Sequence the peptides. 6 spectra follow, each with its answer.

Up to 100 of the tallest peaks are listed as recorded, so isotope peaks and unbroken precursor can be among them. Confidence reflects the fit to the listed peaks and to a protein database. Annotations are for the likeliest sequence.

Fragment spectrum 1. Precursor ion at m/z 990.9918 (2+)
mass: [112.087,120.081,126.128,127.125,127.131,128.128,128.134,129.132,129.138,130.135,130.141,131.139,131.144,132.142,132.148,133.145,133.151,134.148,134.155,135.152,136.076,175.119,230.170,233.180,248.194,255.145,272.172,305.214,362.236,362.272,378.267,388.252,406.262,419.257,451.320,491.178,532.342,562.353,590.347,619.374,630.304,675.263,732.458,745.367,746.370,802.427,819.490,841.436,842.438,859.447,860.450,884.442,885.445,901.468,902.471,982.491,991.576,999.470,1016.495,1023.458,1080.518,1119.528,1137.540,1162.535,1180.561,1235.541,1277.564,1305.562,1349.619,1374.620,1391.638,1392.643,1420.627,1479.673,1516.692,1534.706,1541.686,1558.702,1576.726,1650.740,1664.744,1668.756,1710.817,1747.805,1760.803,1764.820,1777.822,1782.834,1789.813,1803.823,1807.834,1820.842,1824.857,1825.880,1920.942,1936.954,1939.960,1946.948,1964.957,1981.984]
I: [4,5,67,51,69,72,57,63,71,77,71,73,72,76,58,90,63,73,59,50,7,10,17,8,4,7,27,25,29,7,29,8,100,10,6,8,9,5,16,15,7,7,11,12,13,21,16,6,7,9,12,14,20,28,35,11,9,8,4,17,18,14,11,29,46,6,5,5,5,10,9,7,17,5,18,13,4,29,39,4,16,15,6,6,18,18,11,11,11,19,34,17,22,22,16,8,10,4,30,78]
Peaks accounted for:
* 175.119 = y1
* 272.172 = y2
* 901.468 = y6
* 1016.495 = y7
* 1391.638 = y10
* 406.262 = b1
* 590.347 = b3
* 802.427 = b5
* 1080.518 = b7
* 255.145 = y2-NH3
* 884.442 = y6-NH3
* 999.470 = y7-NH3
* 1162.535 = y8-NH3
* 1277.564 = y9-NH3
* 1374.620 = y10-NH3
* 1558.702 = y12-NH3
* 378.267 = a1
* 562.353 = a3
* 491.178 = int. PDYD
* 630.304 = int. FYYR
* 675.263 = int. PSPDYD
* 112.087 = immonium R-NH3
* 120.081 = immonium F
* 136.076 = immonium Y
* 305.214 = tag ion
* 126.128 = reporter
* 127.125 = reporter
* 127.131 = reporter
* 128.128 = reporter
* 128.134 = reporter
* 129.132 = reporter
* 129.138 = reporter
* 130.135 = reporter
* 130.141 = reporter
* 131.139 = reporter
* 131.144 = reporter
* 132.142 = reporter
* 132.148 = reporter
* 133.145 = reporter
* 133.151 = reporter
* 134.148 = reporter
* 134.155 = reporter
* 135.152 = reporter
* 1392.643 = y10 M+1
Putative peptide: (tmtpro)-TPSPDYDFYYRPR (99%)
Matched intensity: 66%; Residues whose order the peaks leave open: P2-S3, P4-D5, F8-R11

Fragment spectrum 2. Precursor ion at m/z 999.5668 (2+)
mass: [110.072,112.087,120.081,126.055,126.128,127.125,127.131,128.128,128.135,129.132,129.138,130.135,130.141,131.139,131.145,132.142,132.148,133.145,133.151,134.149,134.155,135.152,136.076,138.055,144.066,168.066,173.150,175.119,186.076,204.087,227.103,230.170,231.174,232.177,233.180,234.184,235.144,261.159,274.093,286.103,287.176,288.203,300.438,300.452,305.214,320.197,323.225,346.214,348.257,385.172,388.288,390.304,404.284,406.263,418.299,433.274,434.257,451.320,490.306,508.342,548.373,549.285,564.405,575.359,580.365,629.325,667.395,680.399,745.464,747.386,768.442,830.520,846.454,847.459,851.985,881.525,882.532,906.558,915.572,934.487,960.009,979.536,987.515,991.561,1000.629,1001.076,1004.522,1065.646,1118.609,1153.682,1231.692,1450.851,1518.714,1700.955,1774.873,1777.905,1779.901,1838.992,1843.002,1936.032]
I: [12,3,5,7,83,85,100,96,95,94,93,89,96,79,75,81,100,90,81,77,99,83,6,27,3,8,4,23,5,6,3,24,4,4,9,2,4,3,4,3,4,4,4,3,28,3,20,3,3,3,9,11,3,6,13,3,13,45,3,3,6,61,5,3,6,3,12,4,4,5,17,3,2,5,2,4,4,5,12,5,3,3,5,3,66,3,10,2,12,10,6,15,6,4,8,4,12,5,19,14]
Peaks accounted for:
* 451.320 = y1
* 580.365 = y2
* 667.395 = y3
* 768.442 = y4
* 881.525 = y5
* 1065.646 = y7
* 434.257 = b1
* 549.285 = b2
* 747.386 = b4
* 846.454 = b5
* 1004.522 = b7
* 406.263 = a1
* 305.214 = tag ion
* 126.128 = reporter
* 127.125 = reporter
* 127.131 = reporter
* 128.128 = reporter
* 128.135 = reporter
* 129.132 = reporter
* 129.138 = reporter
* 130.135 = reporter
* 130.141 = reporter
* 131.139 = reporter
* 131.145 = reporter
* 132.142 = reporter
* 132.148 = reporter
* 133.145 = reporter
* 133.151 = reporter
* 134.149 = reporter
* 134.155 = reporter
* 135.152 = reporter
Putative peptide: (tmtpro)-EDPTVSALLTSEK(tmtpro) (99%)
Matched intensity: 78%; Residues whose order the peaks leave open: P3-T4

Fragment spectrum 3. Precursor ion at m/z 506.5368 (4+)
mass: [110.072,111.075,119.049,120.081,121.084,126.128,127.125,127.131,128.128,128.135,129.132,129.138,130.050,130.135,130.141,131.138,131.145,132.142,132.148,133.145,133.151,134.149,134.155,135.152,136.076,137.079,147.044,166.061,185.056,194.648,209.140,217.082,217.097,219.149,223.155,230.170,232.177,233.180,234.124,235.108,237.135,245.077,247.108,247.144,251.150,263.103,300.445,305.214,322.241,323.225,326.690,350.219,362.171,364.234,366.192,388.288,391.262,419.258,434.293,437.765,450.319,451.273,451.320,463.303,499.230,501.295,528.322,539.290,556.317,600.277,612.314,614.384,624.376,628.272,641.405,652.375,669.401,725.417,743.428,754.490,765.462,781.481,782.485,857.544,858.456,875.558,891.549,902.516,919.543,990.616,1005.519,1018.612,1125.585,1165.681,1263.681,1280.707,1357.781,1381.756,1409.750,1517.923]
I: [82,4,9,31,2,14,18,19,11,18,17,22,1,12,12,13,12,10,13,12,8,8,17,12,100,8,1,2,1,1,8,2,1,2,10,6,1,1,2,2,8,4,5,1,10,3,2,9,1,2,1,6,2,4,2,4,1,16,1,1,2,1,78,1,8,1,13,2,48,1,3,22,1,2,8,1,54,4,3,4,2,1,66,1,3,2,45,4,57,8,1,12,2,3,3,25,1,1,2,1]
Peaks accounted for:
* 451.320 = y1
* 614.384 = y2
* 743.428 = y3
* 858.456 = y4
* 1005.519 = y5
* 419.258 = b1
* 556.317 = b2
* 669.401 = b3
* 782.485 = b4
* 919.543 = b5
* 1018.612 = b6
* 1165.681 = b7
* 1280.707 = b8
* 1409.750 = b9
* 434.293 = y1-NH3
* 725.417 = y3-H2O
* 539.290 = b2-NH3
* 652.375 = b3-NH3
* 326.690 = b3-NH3 2+
* 765.462 = b4-NH3
* 902.516 = b5-NH3
* 451.273 = b5-H2O 2+
* 501.295 = b6-NH3 2+
* 1263.681 = b8-NH3
* 391.262 = a1
* 528.322 = a2
* 641.405 = a3
* 754.490 = a4
* 891.549 = a5
* 990.616 = a6
* 1381.756 = a9
* 209.140 = int. HV-CO
* 217.082 = int. DE-CO
* 219.149 = int. VF-CO
* 223.155 = int. HL-CO
* 235.108 = int. FD-CO
* 237.135 = int. HV
* 245.077 = int. DE
* 247.144 = int. VF
* 251.150 = int. HL
* 263.103 = int. FD
* 350.219 = int. LHV
* 362.171 = int. VFD
* 364.234 = int. HLL
* 463.303 = int. LLHV
* 499.230 = int. HVFD
* 110.072 = immonium H
* 120.081 = immonium F
* 136.076 = immonium Y
* 305.214 = tag ion
* 126.128 = reporter
* 127.125 = reporter
* 127.131 = reporter
* 128.128 = reporter
* 128.135 = reporter
* 129.132 = reporter
* 129.138 = reporter
* 130.135 = reporter
* 130.141 = reporter
* 131.138 = reporter
* 131.145 = reporter
* 132.142 = reporter
* 132.148 = reporter
* 133.145 = reporter
* 133.151 = reporter
* 134.149 = reporter
* 134.155 = reporter
* 135.152 = reporter
* 111.075 = immonium H M+1
* 121.084 = immonium F M+1
* 137.079 = immonium Y M+1
Putative peptide: (tmtpro)-NHLLHVFDEYK(tmtpro) (99%)
Matched intensity: 94%; Residues whose order the peaks leave open: none

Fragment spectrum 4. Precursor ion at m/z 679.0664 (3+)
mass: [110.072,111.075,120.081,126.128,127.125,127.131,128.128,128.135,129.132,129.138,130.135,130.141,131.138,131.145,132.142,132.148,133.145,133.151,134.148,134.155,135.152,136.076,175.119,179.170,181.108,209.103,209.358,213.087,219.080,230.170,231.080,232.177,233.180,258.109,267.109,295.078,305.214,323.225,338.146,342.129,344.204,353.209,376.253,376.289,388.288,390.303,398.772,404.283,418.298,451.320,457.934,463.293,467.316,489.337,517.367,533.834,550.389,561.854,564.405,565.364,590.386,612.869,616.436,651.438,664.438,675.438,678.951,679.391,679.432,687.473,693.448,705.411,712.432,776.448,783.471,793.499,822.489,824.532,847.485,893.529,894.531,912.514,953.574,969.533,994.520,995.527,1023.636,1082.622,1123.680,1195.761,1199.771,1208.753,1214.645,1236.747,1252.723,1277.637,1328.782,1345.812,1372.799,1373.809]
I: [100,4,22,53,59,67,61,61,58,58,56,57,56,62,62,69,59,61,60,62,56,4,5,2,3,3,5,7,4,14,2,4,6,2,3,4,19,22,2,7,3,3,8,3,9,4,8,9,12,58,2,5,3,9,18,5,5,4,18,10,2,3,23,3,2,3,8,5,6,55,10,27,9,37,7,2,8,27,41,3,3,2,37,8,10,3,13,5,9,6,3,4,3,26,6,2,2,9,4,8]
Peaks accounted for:
* 451.320 = y1
* 565.364 = y2
* 712.432 = y3
* 783.471 = y4
* 912.514 = y5
* 969.533 = y6
* 1082.622 = y7
* 418.298 = b1
* 517.367 = b2
* 616.436 = b3
* 687.473 = b4
* 824.532 = b5
* 953.574 = b6
* 533.834 = b7 2+
* 1123.680 = b8
* 1252.723 = b9
* 390.303 = a1
* 181.108 = int. AH-CO
* 209.103 = int. AH
* 258.109 = int. GEA
* 267.109 = int. HE
* 338.146 = int. AHE
* 110.072 = immonium H
* 120.081 = immonium F
* 305.214 = tag ion
* 126.128 = reporter
* 127.125 = reporter
* 127.131 = reporter
* 128.128 = reporter
* 128.135 = reporter
* 129.132 = reporter
* 129.138 = reporter
* 130.135 = reporter
* 130.141 = reporter
* 131.138 = reporter
* 131.145 = reporter
* 132.142 = reporter
* 132.148 = reporter
* 133.145 = reporter
* 133.151 = reporter
* 134.148 = reporter
* 134.155 = reporter
* 135.152 = reporter
* 111.075 = immonium H M+1
Putative peptide: (tmtpro)-LVVAHELGEAFNK(tmtpro) (99%)
Matched intensity: 78%; Residues whose order the peaks leave open: none

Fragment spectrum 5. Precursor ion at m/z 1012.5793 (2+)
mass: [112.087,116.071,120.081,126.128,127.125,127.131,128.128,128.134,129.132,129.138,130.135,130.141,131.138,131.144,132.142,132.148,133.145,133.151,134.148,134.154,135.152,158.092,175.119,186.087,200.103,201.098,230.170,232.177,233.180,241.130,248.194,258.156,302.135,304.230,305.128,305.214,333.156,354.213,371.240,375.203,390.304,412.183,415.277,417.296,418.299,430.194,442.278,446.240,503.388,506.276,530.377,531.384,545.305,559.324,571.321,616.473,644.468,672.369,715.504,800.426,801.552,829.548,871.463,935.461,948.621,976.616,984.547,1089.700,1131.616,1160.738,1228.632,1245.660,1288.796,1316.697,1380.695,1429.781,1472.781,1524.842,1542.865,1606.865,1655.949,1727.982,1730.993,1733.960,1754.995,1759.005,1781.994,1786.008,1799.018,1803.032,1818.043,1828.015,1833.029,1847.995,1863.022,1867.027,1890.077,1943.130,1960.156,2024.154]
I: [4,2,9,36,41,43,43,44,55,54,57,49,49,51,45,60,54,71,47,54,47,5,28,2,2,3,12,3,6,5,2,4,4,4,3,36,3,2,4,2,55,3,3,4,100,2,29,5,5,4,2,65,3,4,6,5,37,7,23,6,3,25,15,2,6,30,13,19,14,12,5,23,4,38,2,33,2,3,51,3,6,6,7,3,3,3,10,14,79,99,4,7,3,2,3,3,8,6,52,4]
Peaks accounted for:
* 175.119 = y1
* 506.276 = y4
* 935.461 = y8
* 1380.695 = y12
* 1606.865 = y14
* 418.299 = b1
* 531.384 = b2
* 644.468 = b3
* 715.504 = b4
* 829.548 = b5
* 976.616 = b6
* 1089.700 = b7
* 1160.738 = b8
* 1288.796 = b9
* 158.092 = y1-NH3
* 258.156 = y2-CH4SO
* 305.128 = y2-NH3
* 371.240 = y3-CH4SO
* 442.278 = y4-CH4SO
* 571.321 = y5-CH4SO
* 672.369 = y6-CH4SO
* 800.426 = y7-CH4SO
* 871.463 = y8-CH4SO
* 984.547 = y9-CH4SO
* 1131.616 = y10-CH4SO
* 1245.660 = y11-CH4SO
* 1316.697 = y12-CH4SO
* 1429.781 = y13-CH4SO
* 1542.865 = y14-CH4SO
* 1833.029 = b14-NH3
* 390.304 = a1
* 503.388 = a2
* 616.473 = a3
* 801.552 = a5
* 948.621 = a6
* 2024.154 = precursor
* 302.135 = int. TEA
* 333.156 = int. ANF
* 375.203 = int. NFL
* 430.194 = int. AQTE
* 446.240 = int. LANF
* 112.087 = immonium R-NH3
* 120.081 = immonium F
* 305.214 = tag ion
* 126.128 = reporter
* 127.125 = reporter
* 127.131 = reporter
* 128.128 = reporter
* 128.134 = reporter
* 129.132 = reporter
* 129.138 = reporter
* 130.135 = reporter
* 130.141 = reporter
* 131.138 = reporter
* 131.144 = reporter
* 132.142 = reporter
* 132.148 = reporter
* 133.145 = reporter
* 133.151 = reporter
* 134.148 = reporter
* 134.154 = reporter
* 135.152 = reporter
Putative peptide: (tmtpro)-ILLANFLAQTEALM(ox)R (99%)
Matched intensity: 81%; Residues whose order the peaks leave open: T10-E11, A12-M14

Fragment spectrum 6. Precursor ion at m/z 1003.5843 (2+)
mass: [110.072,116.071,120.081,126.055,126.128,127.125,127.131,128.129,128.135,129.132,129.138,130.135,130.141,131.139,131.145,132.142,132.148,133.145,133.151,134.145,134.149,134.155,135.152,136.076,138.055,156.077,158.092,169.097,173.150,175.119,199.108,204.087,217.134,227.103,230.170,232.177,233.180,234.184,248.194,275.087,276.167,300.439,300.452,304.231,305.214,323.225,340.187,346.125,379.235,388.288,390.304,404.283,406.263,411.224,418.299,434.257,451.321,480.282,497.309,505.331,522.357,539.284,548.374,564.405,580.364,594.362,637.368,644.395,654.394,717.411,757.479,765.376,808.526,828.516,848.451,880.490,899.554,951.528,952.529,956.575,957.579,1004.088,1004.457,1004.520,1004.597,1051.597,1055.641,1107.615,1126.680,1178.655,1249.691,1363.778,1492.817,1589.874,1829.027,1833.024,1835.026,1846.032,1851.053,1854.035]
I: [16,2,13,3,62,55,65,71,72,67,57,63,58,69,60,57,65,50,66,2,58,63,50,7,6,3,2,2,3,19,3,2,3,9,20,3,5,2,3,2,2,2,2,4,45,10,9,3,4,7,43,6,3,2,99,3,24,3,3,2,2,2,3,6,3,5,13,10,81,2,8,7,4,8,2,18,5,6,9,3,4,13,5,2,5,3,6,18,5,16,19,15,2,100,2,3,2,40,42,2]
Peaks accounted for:
* 175.119 = y1
* 276.167 = y2
* 654.394 = y6
* 880.490 = y8
* 951.528 = y9
* 1107.615 = y11
* 1178.655 = y12
* 1249.691 = y13
* 418.299 = b1
* 644.395 = b3
* 757.479 = b4
* 828.516 = b5
* 899.554 = b6
* 956.575 = b7
* 1055.641 = b8
* 1126.680 = b9
* 158.092 = y1-NH3
* 637.368 = y6-NH3
* 390.304 = a1
* 169.097 = int. AP
* 199.108 = int. PE-CO
* 227.103 = int. PE
* 340.187 = int. PEL
* 379.235 = int. PPLA
* 411.224 = int. PELA
* 480.282 = int. PPLAT
* 539.284 = int. PELAAG
* 305.214 = tag ion
* 126.128 = reporter
* 127.125 = reporter
* 127.131 = reporter
* 128.129 = reporter
* 128.135 = reporter
* 129.132 = reporter
* 129.138 = reporter
* 130.135 = reporter
* 130.141 = reporter
* 131.139 = reporter
* 131.145 = reporter
* 132.142 = reporter
* 132.148 = reporter
* 133.145 = reporter
* 133.151 = reporter
* 134.145 = reporter
* 134.149 = reporter
* 134.155 = reporter
* 135.152 = reporter
Putative peptide: (tmtpro)-LPELAAGVAPEPPLATR (99%)
Matched intensity: 78%; Residues whose order the peaks leave open: P2-E3, P10-E11, P12-A15

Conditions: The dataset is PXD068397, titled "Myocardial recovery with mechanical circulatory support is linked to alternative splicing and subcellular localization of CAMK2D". Organism(s): Homo sapiens. Digestion was done with trypsin. The measurements were made on Q Exactive HF-X. Fragments with a clear isotope pattern were recalculated as singly charged ions.